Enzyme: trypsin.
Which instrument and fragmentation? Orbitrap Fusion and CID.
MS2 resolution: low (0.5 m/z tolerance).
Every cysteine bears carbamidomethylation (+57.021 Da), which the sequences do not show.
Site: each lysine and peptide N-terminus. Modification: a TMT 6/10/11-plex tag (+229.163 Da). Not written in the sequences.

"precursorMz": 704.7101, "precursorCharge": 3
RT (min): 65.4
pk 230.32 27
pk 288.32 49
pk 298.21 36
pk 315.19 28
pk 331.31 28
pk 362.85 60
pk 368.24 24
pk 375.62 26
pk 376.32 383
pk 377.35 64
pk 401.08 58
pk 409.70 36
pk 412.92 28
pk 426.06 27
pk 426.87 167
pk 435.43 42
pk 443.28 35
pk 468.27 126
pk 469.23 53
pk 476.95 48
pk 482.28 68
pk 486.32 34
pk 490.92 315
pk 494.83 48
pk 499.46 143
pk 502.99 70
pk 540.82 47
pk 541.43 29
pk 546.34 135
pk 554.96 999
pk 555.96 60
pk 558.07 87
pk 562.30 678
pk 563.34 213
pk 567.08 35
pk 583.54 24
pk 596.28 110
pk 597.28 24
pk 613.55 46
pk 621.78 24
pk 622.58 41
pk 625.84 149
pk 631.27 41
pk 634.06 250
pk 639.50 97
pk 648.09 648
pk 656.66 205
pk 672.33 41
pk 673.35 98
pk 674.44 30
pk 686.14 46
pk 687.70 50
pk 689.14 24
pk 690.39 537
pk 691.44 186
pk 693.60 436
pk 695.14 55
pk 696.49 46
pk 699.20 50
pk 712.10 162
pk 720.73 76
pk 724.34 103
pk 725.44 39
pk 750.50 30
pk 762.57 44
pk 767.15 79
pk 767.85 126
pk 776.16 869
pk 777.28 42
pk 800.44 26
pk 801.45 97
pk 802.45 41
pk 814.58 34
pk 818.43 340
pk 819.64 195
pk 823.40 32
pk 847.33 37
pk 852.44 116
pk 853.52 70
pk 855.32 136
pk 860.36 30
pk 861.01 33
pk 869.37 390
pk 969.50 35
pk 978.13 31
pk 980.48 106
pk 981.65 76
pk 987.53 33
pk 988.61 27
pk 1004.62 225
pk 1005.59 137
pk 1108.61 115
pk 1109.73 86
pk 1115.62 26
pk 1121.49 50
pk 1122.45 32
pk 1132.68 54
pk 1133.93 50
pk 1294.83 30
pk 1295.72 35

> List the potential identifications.
THQQQQQWQQWK
How sure: 99%

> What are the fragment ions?
331.31	b1+
376.32	y1+
377.35	y1+ isotope
426.87	b5++
468.27	b2+
469.23	b2+ isotope
490.92	b6++
554.96	b7++
562.30	y2+
563.34	y2+ isotope
596.28	b3+
597.28	b3+ isotope
648.09	b8++
673.35	y3-NH3+
674.44	y3-NH3+ isotope
690.39	y3+
691.44	y3+ isotope
712.10	b9++
724.34	b4+
725.44	b4+ isotope
776.16	b10++
800.44	y4-H2O+
801.45	y4-NH3+
802.45	y4-NH3+ isotope
818.43	y4+
852.44	b5+
853.52	b5+ isotope
869.37	b11++
980.48	b6+
981.65	b6+ isotope
987.53	y5-NH3+
1004.62	y5+
1005.59	y5+ isotope
1108.61	b7+
1109.73	b7+ isotope
1132.68	y6+

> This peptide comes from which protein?
CUB domain-containing protein (PAPYR_7798, A0ABQ8UGP8), residues 862 to 873.

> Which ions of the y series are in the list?
y1, y2, y3, y4, y5 and y6.